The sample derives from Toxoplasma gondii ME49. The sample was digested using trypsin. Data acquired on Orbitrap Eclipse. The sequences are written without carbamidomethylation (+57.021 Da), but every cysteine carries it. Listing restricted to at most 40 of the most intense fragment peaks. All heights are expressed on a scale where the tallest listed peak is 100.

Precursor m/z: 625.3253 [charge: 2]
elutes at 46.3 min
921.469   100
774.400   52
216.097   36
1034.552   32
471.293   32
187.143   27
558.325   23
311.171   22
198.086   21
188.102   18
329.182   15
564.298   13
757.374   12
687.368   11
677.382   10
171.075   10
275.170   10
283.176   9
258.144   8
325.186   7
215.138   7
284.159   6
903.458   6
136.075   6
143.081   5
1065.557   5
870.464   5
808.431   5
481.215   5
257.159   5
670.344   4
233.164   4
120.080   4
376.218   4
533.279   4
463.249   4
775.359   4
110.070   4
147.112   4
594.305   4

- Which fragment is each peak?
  [(147.112, "y1"), (275.170, "y2"), (471.293, "y4"), (558.325, "y5"), (687.368, "y6"), (774.400, "y7"), (921.469, "y8"), (1034.552, "y9"), (216.097, "b2"), (329.182, "b3"), (257.159, "y2-H2O"), (258.144, "y2-NH3"), (670.344, "y6-NH3"), (757.374, "y7-NH3"), (903.458, "y8-H2O"), (198.086, "b2-H2O"), (311.171, "b3-H2O"), (188.102, "a2"), (187.143, "int TI-CO"), (215.138, "int TI"), (284.159, "int SPV"), (325.186, "int PVQ"), (120.080, "imm F")]

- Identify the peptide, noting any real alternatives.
  1. NTIFSESPVQK, probability 99%

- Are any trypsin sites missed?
  It has none.